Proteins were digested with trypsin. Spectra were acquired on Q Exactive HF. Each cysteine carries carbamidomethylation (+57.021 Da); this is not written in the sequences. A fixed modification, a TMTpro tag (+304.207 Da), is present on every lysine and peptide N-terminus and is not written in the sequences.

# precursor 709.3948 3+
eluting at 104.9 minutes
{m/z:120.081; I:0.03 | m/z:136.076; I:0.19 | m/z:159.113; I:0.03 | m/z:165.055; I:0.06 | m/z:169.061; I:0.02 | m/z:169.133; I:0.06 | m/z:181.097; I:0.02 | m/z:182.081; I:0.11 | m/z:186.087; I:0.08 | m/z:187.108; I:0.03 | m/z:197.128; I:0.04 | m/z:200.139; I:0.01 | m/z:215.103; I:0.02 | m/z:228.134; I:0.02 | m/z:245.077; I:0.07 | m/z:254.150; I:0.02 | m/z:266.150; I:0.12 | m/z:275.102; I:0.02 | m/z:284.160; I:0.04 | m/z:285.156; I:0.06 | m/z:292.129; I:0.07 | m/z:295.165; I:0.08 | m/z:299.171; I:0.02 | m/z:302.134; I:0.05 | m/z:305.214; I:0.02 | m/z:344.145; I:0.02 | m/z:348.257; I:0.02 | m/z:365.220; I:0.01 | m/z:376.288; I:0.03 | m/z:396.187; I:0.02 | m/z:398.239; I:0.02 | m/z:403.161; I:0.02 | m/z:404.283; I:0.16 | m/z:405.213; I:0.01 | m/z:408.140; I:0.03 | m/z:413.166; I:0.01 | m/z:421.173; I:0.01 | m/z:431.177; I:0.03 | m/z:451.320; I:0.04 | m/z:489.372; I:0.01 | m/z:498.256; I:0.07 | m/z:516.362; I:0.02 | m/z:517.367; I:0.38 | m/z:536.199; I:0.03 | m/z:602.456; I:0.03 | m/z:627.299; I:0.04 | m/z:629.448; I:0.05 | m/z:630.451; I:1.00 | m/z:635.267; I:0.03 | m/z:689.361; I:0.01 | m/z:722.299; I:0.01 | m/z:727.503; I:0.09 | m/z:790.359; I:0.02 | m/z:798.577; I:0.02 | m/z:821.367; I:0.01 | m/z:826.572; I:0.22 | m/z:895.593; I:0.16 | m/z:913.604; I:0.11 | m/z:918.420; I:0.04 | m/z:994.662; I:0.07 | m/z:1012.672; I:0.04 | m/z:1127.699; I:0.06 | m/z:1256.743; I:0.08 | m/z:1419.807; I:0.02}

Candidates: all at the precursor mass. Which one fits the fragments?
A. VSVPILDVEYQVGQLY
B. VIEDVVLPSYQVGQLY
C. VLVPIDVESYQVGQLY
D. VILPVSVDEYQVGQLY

D, VILPVSVDEYQVGQLY.

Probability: 0.99
Labelled peaks:
Imm-Y: 136.08
int(VS-CO): 159.11
int(PV-CO): 169.13
y1: 182.08
int(GQ): 186.09
int(VS): 187.11
int(PV): 197.13
int(QV-CO): 200.14
int(VD): 215.10
int(QV): 228.13
int(DE): 245.08
int(PVS-H2O): 266.15
int(PVS): 284.16
int(QVG): 285.16
int(YQ): 292.13
y2: 295.17
int(GQL): 299.17
int(SVD): 302.13
intact tag: 305.21
int(VDE): 344.15
a1: 376.29
int(VGQL): 398.24
int(EYQ-H2O): 403.16
b1: 404.28
y3-H2O: 405.21
int(DEY): 408.14
int(EYQ): 421.17
int(SVDE): 431.18
a2: 489.37
int(PVSVD): 498.26
b2: 517.37
int(DEYQ): 536.20
a3: 602.46
int(PVSVDE): 627.30
b3: 630.45
b4: 727.50
a5: 798.58
b5: 826.57
b6-H2O: 895.59
b6: 913.60
b7-H2O: 994.66
b7: 1012.67
b8: 1127.70
b9: 1256.74
b10: 1419.81